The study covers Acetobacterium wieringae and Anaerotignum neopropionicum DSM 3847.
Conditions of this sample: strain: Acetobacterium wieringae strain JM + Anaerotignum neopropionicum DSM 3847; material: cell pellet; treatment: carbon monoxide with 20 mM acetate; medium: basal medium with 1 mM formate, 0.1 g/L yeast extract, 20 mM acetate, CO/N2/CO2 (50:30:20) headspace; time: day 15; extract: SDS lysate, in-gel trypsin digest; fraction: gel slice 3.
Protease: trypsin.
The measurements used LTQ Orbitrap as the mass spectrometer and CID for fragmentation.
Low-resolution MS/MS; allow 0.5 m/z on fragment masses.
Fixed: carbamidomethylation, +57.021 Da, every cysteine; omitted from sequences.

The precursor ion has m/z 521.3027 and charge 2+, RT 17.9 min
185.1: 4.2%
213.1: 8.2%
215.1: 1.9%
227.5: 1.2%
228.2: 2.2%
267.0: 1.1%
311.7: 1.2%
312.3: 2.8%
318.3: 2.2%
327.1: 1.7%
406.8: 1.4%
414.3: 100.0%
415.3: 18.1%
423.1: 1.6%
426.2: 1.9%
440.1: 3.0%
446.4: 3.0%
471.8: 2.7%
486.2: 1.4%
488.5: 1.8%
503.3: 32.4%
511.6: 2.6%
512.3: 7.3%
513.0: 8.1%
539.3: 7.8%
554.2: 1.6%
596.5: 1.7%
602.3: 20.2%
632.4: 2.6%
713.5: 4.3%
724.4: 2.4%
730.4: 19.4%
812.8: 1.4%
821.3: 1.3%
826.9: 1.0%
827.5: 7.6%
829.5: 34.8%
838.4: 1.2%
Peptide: IVVQVGQNGK
How sure: 90%
Mods: none
Elemental formula: C45H80N14O14
Calculated monoisotopic mass: 1040.5978 Da
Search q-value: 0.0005
Protein match: DUF348 domain-containing protein (ACWI_17290, A0A1F2PII4)
Residues: 184-193
Neutral mass: 1040.591 Da
Residues the ladder does not order: I1-V2, N8-K10
Fragment annotation:
185.1: 4.2% <a2>
213.1: 8.2% <b2>
215.1: 1.9% <unknown>
227.5: 1.2% <unknown>
228.2: 2.2% <unknown>
267.0: 1.1% <unknown>
311.7: 1.2% <unknown>
312.3: 2.8% <b3>
318.3: 2.2% <y3>
327.1: 1.7% <unknown>
406.8: 1.4% <unknown>
414.3: 100.0% <unknown>
415.3: 18.1% <unknown>
423.1: 1.6% <unknown>
426.2: 1.9% <unknown>
440.1: 3.0% <unknown>
446.4: 3.0% <y4>
471.8: 2.7% <unknown>
486.2: 1.4% <unknown>
488.5: 1.8% <unknown>
503.3: 32.4% <y5>
511.6: 2.6% <unknown>
512.3: 7.3% <parent-H2O^2>
513.0: 8.1% <unknown>
539.3: 7.8% <b5>
554.2: 1.6% <unknown>
596.5: 1.7% <unknown>
602.3: 20.2% <y6>
632.4: 2.6% <unknown>
713.5: 4.3% <y7-NH3>
724.4: 2.4% <b7>
730.4: 19.4% <y7>
812.8: 1.4% <unknown>
821.3: 1.3% <unknown>
826.9: 1.0% <unknown>
827.5: 7.6% <unknown>
829.5: 34.8% <y8>
838.4: 1.2% <unknown>